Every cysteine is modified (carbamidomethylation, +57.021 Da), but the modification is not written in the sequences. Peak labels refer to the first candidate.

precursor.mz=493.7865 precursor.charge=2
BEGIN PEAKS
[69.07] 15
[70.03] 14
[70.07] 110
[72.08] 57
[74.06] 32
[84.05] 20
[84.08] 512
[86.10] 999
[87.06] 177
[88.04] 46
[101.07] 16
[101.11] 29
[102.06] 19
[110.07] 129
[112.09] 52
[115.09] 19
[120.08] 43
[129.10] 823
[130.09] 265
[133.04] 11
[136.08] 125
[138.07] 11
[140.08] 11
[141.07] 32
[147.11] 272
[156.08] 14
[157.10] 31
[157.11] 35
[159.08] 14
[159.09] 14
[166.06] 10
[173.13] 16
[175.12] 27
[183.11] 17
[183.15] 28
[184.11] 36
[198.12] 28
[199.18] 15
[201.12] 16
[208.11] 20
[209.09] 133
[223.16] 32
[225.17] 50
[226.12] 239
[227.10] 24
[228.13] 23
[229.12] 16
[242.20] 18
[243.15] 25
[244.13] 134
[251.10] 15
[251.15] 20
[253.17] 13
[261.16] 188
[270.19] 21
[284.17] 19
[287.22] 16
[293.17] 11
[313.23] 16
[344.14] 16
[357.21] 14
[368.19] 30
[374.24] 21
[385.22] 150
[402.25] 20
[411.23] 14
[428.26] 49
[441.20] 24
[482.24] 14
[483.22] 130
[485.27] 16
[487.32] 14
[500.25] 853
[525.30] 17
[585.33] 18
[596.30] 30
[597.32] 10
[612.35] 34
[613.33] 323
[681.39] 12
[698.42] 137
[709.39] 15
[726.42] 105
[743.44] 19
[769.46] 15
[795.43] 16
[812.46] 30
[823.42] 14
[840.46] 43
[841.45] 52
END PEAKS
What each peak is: 147.11 y1; 261.16 y2; 374.24 y3; 487.32 y4; 270.19 b2; 385.22 b3; 500.25 b4; 613.33 b5; 726.42 b6; 840.46 b7; 129.10 y1-18; 130.09 y1-17; 243.15 y2-18; 244.13 y2-17; 357.21 y3-17; 585.33 y5-17; 253.17 b2-17; 368.19 b3-17; 482.24 b4-18; 483.22 b4-17; 596.30 b5-17; 709.39 b6-17; 242.20 a2; 698.42 a6; 812.46 a7; 485.27 precursor-17^2+; 201.12 internal-ID-28; 228.13 internal-LN; 229.12 internal-ID; 344.14 internal-IDD; 84.08 immonium K-17; 86.10 immonium L/I; 87.06 immonium N; 88.04 immonium D; 101.11 immonium K; 112.09 immonium R-17
Interpretation: RIDDILNK, 0.99
Molecular formula: C42H75N13O14
Calculated monoisotopic mass: 985.5556 Da
Error: +2.8 ppm
Matched intensity: 75%
Bonds covered: 6 of 7
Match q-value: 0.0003

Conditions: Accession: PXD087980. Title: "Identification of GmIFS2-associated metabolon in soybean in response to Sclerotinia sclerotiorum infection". Material from Glycine max was analysed. The sample: strain: Williams 82; material: stem; genotype: GmIFS2-YFP transgenic; treatment: Sclerotinia sclerotiorum infection; extract: anti-GFP co-immunoprecipitation. Digest: trypsin. The measurements were made on Q Exactive.